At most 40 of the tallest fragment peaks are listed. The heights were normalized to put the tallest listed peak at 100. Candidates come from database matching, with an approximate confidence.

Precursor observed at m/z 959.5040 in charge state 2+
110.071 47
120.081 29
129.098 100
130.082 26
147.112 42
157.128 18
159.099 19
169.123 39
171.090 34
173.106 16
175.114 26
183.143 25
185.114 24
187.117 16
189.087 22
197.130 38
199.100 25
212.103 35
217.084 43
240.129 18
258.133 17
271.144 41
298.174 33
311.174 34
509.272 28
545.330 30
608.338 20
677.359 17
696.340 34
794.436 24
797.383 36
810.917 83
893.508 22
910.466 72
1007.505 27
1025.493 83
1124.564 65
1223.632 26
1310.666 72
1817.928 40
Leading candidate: VPTPNVSVVDLTC(triox)RLEK
Certainty: 0.85
Chemical formula: C81H140N22O29S
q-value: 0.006
Fragment matches:
| m/z | ion |
|---|---|
| 147.112 | y1 |
| 197.130 | b2 |
| 212.103 | int PN |
| 298.174 | b3 |
| 311.174 | int PNV |
| 509.272 | b5 |
| 608.338 | b6 |
| 677.359 | b7-H2O |
| 696.340 | y5 |
| 794.436 | b8 |
| 797.383 | y6 |
| 810.917 | y14(2+) |
| 893.508 | b9 |
| 910.466 | y7 |
| 1025.493 | y8 |
| 1124.564 | y9 |
| 1223.632 | y10 |
| 1310.666 | y11 |

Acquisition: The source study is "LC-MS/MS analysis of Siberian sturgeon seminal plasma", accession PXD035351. Organism: Acipenser baerii. Conditions of this sample: material: seminal plasma; treatment: LH-RH injection. Enzyme: trypsin. The instrument in this experiment was Orbitrap Exploris 480.